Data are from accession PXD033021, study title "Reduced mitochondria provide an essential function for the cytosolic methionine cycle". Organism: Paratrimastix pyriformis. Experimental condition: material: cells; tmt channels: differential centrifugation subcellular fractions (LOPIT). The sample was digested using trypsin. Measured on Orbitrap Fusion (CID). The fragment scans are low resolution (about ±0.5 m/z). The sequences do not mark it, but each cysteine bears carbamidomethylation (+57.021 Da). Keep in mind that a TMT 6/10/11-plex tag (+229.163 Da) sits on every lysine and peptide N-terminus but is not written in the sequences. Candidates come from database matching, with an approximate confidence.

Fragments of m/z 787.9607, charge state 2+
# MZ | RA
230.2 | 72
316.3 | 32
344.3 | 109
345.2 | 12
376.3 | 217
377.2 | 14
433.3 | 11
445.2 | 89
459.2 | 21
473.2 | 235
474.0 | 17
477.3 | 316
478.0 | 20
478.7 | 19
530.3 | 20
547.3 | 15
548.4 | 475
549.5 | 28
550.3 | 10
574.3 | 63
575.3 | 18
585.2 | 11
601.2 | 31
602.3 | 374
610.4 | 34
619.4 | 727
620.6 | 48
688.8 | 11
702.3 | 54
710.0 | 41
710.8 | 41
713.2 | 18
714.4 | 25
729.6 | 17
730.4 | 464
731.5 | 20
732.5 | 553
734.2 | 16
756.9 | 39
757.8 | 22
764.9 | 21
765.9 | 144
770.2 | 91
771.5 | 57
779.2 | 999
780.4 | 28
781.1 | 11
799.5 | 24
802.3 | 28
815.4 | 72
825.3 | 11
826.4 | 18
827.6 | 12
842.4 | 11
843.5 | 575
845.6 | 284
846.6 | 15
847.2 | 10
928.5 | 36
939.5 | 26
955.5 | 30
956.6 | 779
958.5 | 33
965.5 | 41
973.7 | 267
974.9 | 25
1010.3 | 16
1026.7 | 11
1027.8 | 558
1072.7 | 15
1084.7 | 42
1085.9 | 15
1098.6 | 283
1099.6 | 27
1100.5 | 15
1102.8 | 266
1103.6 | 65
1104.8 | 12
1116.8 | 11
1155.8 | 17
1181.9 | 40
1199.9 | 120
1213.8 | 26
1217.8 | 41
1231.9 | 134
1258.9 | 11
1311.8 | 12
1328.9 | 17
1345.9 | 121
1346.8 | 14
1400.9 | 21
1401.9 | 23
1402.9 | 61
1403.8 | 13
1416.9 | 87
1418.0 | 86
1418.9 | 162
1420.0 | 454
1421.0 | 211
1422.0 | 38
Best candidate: NEEQLLAATK (99%)
Precursor error: -0.8 ppm | Intensity explained: 76% | Backbone bonds with an ion: 9 of 9 | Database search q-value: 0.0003 | Protein's organism: Paratrimastix pyriformis | Precursor neutral mass: 1573.907 Da
Fragment ions:
y1: 376.3
y2: 477.3
y3: 548.4
y4: 619.4
y5: 732.5
y6: 845.6
y7: 973.7
y8: 1102.8
y9: 1231.9
b1: 344.3
b2: 473.2
b3: 602.3
b4: 730.4
b5: 843.5
b6: 956.6
b7: 1027.8
b8: 1098.6
b9: 1199.9
y2-H2O: 459.2
y5-H2O: 714.4
y7-H2O: 955.5
y8-H2O: 1084.7
y9-H2O: 1213.8
b6-NH3: 939.5
a1: 316.3
a2: 445.2
a3: 574.3
a4: 702.3
a5: 815.4
a6: 928.5
precursor-H2O++: 779.2
y1 isotope: 377.2
y3 isotope: 549.5
b4 isotope: 731.5
y6 isotope: 846.6
y8-H2O isotope: 1085.9
b8 isotope: 1099.6
y8 isotope: 1103.6